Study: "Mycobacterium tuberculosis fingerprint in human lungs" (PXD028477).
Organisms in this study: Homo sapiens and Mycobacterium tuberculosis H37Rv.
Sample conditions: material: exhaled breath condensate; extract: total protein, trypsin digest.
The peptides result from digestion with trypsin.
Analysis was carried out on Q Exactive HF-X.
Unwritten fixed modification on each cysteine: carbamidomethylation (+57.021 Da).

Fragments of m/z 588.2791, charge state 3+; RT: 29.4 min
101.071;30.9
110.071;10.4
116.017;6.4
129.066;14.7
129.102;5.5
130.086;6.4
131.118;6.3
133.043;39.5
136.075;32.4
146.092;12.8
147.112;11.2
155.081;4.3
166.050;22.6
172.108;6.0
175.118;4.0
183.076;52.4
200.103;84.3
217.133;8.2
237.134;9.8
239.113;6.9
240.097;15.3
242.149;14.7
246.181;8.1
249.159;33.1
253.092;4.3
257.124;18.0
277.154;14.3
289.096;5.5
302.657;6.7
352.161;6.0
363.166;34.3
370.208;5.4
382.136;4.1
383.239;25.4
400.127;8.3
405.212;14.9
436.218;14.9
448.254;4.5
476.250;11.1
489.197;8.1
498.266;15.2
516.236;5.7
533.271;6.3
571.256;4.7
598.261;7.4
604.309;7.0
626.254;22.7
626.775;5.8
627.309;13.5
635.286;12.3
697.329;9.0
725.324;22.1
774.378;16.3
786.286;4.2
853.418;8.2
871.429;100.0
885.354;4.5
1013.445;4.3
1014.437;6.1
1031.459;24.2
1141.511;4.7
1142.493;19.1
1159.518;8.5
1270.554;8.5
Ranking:
* AQYLQQCPFEDHVK (prob. 0.99)
Modifications: only the fixed ones
Formula: C78H115N21O24S
Mass error: +0.6 ppm
Explained intensity: 85%
Source protein: Albumin (ALB, P02768)
Residues: 52-65
Species: Homo sapiens
Specificity: one end was not made by the enzyme
Peak assignments:
  101.071 imm Q
  110.071 imm H
  129.102 y1-H2O
  130.086 y1-NH3
  133.043 imm C(cam)
  136.075 imm Y
  147.112 y1
  172.108 a2
  183.076 b2-NH3
  200.103 b2
  237.134 int HV
  242.149 int LQ
  246.181 y2
  249.159 int YL-CO
  253.092 int DH
  257.124 int QQ
  277.154 int YL
  289.096 int QC
  352.161 int DHV
  363.166 b3
  370.208 int LQQ
  382.136 int EDH
  383.239 y3
  405.212 int QYL
  436.218 y7 2+
  448.254 a4
  476.250 b4
  489.197 int PFED
  498.266 y4
  516.236 y8 2+
  533.271 int QYLQ
  571.256 y9-H2O 2+
  604.309 b5
  626.254 int PFEDH
  627.309 y5
  635.286 y10-H2O 2+
  725.324 int PFEDHV
  774.378 y6
  853.418 y7-H2O
  871.429 y7
  1013.445 y8-H2O
  1014.437 y8-NH3
  1031.459 y8
  1141.511 y9-H2O
  1142.493 y9-NH3
  1159.518 y9
  1270.554 y10-NH3